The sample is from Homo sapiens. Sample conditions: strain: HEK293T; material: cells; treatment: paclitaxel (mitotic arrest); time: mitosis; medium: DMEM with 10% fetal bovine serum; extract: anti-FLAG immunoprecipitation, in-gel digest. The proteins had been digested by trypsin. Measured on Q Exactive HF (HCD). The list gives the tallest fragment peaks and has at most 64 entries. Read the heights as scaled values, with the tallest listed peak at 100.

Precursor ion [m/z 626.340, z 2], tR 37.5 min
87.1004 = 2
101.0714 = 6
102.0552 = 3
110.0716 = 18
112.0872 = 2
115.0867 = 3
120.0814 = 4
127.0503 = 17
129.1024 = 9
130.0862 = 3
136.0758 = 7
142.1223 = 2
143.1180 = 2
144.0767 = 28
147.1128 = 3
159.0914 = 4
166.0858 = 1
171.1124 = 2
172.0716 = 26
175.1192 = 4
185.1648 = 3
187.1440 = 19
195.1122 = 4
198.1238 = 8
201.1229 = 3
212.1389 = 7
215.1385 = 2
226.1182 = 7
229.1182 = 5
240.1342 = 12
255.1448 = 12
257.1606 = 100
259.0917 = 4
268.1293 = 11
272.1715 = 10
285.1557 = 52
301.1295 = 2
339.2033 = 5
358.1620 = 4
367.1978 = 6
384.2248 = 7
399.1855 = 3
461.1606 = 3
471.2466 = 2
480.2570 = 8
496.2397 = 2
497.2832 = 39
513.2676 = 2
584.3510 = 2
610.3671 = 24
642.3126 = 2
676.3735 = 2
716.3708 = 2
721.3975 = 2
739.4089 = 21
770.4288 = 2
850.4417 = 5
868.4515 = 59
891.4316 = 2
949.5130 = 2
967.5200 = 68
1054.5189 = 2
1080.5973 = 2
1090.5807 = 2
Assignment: [Carbamidomethyl]-NLVEELPQPR (confidence 75%); else something unlisted (confidence 25%)
Measured neutral mass: 1250.665 Da
Marked peaks: 257.1606 a2, 967.5200 y8, 868.4515 y7, 285.1557 b2, 497.2832 y4, 144.0767 a1, 172.0716 b1, 610.3671 y5, 739.4089 y6, 255.1448 y2-NH3, 268.1293 b2-NH3, 272.1715 y2, 198.1238 internal PQ-CO, 480.2570 y4-NH3, 226.1182 internal PQ, 384.2248 b3, 101.0714 imm. Q, 367.1978 b3-NH3, 229.1182 internal VE, 850.4417 y7-H2O, 339.2033 internal LPQ, 175.1192 y1, 358.1620 internal VEE, 259.0917 internal EE, 201.1229 internal VE-CO, 102.0552 imm. E, 513.2676 b4, 1080.5973 y9, 496.2397 b4-NH3, 112.0872 imm. R-NH3, 471.2466 internal LVEE, 721.3975 y6-H2O, 642.3126 b5, 949.5130 y8-H2O